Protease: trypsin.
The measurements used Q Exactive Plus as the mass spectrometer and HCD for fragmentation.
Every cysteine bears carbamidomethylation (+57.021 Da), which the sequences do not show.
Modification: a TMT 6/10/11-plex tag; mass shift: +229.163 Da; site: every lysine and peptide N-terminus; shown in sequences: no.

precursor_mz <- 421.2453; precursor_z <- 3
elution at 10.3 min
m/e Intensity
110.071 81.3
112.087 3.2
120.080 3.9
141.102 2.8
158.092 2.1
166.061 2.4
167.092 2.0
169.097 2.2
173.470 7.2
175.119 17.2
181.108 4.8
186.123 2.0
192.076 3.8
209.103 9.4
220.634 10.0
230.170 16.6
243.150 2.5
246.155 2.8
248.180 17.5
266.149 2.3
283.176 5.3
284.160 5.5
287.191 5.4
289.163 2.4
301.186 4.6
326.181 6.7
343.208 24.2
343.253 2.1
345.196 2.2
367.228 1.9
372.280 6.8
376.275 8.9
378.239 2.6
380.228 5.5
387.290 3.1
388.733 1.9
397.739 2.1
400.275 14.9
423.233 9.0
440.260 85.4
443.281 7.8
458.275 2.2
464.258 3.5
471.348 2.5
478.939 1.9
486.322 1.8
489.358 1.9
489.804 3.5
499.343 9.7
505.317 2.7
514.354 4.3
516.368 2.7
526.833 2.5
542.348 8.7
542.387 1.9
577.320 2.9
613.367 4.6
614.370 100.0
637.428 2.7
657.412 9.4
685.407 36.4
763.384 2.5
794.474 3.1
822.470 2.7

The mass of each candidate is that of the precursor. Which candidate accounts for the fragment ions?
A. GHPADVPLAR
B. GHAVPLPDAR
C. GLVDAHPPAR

C
Tally of matched b and y ions: 3 for A, 3 for B and 14 for C.

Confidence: near certain, 99%
Ions assigned: 614.370 (b4); 440.260 (y4); 110.071 (immonium H); 685.407 (b5); 343.208 (y3); 175.119 (y1); 230.170 (cleaved tag); 400.275 (b2); 220.634 (y4++); 499.343 (b3); 657.412 (a5); 209.103 (AH internal); 423.233 (y4-NH3); 372.280 (a2); 326.181 (y3-NH3); 287.191 (b1); 181.108 (AH-CO internal); 112.087 (immonium R-NH3); 794.474 (a6); 577.320 (y5); 141.102 (PA-CO internal); 246.155 (y2); 822.470 (b6); 471.348 (a3); 763.384 (y7); 289.163 (y5++); 266.149 (PPA internal); 169.097 (PA internal); 158.092 (y1-NH3)